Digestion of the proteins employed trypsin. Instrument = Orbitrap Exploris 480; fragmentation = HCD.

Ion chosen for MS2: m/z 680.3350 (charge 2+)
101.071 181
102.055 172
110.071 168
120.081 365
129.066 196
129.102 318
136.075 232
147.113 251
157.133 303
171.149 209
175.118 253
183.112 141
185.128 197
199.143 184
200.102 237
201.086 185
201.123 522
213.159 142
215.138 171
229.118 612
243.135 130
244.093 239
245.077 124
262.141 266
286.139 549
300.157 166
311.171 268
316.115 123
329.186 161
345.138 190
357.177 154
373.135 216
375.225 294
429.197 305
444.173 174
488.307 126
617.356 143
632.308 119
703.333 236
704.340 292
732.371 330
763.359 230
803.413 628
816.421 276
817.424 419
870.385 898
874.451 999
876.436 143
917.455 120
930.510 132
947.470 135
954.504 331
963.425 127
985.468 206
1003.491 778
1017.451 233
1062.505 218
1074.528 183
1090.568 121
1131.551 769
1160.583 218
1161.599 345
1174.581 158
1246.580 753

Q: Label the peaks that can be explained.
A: y8 874.451, y9 1003.491, y11 1131.551, y12 1246.580, y7 803.413, b2 229.118, b3 286.139, a2 201.123, y6 732.371, y1-H2O 129.102, internal-ADEI 429.197, y3 375.225, y2 262.141, y1 147.113, internal-DGA 244.093, internal-DGAE 373.135, internal-GA 129.066, internal-AE 201.086, y10 1074.528, internal-GA-CO 101.071, Imm-E 102.055, internal-EI-CO 215.138, b4 357.177, y5 617.356, internal-EI 243.135, y4 488.307, internal-DE 245.077, internal-ADE 316.115

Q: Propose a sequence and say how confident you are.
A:
1. IDGAEAADEIIDK (near certain)

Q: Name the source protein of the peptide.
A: LacI family transcriptional regulatory protein (RL4247, Q1MBE7, Rhizobium johnstonii), residues 164 to 176 (other genes whose proteins hold it: 4).